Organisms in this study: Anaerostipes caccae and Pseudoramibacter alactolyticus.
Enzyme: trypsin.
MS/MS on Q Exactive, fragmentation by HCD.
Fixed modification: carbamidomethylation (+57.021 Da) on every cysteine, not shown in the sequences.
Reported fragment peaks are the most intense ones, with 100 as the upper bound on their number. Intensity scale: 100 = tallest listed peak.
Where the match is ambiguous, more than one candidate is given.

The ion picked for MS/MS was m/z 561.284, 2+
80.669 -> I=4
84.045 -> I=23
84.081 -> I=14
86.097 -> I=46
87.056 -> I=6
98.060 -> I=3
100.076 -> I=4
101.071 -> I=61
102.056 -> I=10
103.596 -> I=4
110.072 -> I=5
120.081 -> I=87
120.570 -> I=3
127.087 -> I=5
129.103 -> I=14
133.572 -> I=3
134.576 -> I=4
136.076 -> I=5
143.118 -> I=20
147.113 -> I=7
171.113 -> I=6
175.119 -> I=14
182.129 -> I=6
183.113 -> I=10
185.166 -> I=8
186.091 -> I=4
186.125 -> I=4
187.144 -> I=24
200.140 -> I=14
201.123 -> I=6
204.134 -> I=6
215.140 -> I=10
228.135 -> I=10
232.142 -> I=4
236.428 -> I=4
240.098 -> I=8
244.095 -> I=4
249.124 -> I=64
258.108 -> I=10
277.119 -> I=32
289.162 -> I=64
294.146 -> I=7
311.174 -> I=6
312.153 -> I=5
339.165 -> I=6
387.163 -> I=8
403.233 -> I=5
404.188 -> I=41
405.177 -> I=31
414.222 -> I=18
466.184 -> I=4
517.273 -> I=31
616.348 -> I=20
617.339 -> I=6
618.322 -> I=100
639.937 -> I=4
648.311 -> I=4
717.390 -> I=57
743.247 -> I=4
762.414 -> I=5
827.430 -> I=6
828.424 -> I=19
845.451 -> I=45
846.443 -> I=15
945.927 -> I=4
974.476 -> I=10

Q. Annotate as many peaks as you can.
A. {"175.119": "y1+ +R", "232.142": "y2+ +G", "289.162": "y3+ +G", "404.188": "y4+ +N[Deamidated]", "517.273": "y5+ +I", "618.322": "y6+ +T", "717.390": "y7+ +V", "845.451": "y8+ +Q", "277.119": "b2+ +FE", "405.177": "b3+ +Q", "827.430": "y8-H2O+", "828.424": "y8-NH3+", "414.222": "y8-H2O++", "387.163": "b3-H2O+", "249.124": "a2+", "183.113": "internal VT-H2O", "187.144": "internal TI-CO", "200.140": "internal QV-CO", "201.123": "internal VT", "215.140": "internal TI", "228.135": "internal QV", "240.098": "internal EQ-H2O", "258.108": "internal EQ", "84.045": "immonium E-H2O", "86.097": "immonium L/I", "101.071": "immonium Q", "102.056": "immonium E", "120.081": "immonium F"}

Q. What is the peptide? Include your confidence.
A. FEQVTIN[Deamidated]GGR
Assignment confidence: confident, 99%

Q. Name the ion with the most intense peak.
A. That's y6+ at m/z 618.322, in other words the last 6 residues (TINGGR), charge 1+.

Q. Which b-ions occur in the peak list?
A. b2 and b3.

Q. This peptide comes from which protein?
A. Pyruvate:ferredoxin oxidoreductase (nifJ, B0MBA7, Anaerostipes caccae), residues 353 to 362.